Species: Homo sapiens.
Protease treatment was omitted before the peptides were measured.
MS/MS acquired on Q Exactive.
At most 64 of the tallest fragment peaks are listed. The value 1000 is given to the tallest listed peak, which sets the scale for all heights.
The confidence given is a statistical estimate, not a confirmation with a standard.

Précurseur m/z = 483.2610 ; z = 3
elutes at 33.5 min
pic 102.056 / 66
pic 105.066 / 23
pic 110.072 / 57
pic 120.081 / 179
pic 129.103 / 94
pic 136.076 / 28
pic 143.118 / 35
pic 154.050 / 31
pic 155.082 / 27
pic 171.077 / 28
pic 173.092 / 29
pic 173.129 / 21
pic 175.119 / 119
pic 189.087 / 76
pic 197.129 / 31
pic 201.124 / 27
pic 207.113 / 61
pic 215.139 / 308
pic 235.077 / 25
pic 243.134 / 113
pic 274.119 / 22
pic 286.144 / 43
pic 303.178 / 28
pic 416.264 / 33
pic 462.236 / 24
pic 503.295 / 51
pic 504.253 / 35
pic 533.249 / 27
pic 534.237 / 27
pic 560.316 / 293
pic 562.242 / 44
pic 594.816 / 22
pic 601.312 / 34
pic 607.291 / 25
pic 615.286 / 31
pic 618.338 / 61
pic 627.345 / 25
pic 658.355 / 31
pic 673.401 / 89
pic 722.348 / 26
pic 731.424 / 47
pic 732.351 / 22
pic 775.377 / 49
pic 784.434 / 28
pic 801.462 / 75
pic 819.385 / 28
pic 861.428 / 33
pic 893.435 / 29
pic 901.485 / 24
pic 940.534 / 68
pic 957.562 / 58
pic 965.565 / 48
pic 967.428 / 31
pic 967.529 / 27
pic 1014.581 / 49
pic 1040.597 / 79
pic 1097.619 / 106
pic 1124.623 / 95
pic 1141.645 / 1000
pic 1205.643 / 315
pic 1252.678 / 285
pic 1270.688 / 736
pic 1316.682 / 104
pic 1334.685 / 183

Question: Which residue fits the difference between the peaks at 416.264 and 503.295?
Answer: The residue matching the gap of 87.031 is serine (S), residue mass 87.032.

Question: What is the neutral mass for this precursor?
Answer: By the relation M = (m/z − 1.00728) × 3, M is 1446.761 Da.

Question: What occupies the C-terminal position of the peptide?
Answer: Arginine, symbol R.

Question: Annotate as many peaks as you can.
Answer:
1141.645: y_10-CH4SO
1270.688: y_11-CH4SO
1205.643: y_10
215.139: a_2
560.316: y_5
1334.685: y_11
175.119: y_1
243.134: b_2
1316.682: y_11-H2O
673.401: y_6
1040.597: y_9-CH4SO
801.462: y_7
940.534: y_8-NH3
102.056: imm(E)
957.562: y_8
503.295: y_4
775.377: b_6
416.264: y_3
303.178: y_2
784.434: y_7-NH3
533.249: int TM[Oxidation]RQ
534.237: int ETM[Oxidation]R
594.816: y_10-NH3(2+)

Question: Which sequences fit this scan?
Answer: LETM[Oxidation]RQLGSLQR
P(correct): 99%